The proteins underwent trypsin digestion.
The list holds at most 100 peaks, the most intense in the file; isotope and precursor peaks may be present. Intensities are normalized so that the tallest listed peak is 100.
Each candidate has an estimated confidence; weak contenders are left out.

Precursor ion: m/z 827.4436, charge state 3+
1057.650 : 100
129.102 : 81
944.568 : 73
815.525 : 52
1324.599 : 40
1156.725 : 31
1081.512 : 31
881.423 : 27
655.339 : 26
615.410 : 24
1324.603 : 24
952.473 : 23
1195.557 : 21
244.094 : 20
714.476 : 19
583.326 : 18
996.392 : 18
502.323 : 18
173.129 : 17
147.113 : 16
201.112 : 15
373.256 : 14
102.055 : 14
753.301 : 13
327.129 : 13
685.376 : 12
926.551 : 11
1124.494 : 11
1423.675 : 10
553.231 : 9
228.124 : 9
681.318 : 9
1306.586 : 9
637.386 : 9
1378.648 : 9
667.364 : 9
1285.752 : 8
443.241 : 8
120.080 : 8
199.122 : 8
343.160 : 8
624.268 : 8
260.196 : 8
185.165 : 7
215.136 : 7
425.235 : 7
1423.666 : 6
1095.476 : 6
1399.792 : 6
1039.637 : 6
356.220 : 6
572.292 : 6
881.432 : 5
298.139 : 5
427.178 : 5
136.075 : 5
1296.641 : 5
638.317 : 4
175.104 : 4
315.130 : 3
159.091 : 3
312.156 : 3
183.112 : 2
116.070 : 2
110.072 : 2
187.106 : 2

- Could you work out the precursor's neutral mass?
  The value is 2479.309 Da, the product of (m/z − 1.00728) and 3.

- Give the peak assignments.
  147.11 y1 +K | 260.20 y2 +I | 502.32 y4 +EL | 615.41 y5 +L | 714.48 y6 +V | 815.53 y7 +T | 944.57 y8 +E | 1057.65 y9 +L | 1156.73 y10 +V | 1285.75 y11 +E | 1399.79 y12 +N | 655.34 b6 | 881.43 b8 +PE | 952.47 b9 +A | 1081.51 b10 +E | 1195.56 b11 +N | 1324.60 b12 +E | 1423.67 b13 +V | 129.10 y1-H2O | 926.55 y8-H2O | 1039.64 y9-H2O | 183.11 b2-H2O | 638.32 b6-NH3 | 1306.59 b12-H2O | 173.13 a2 | 244.09 internal EN | 298.14 internal PEA | 315.13 internal AEN | 327.13 internal PND | 343.16 internal NEV | 356.22 internal LEL | 427.18 internal PEAE | 102.06 immonium E

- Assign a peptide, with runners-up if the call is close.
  {"SLKPNDPEAENEVLETVLELIK": "secure, 99%"}

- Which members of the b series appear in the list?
  b6, b8, b9, b10, b11, b12 and b13.

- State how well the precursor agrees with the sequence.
  Computed m/z 827.4425, giving +1.3 ppm error.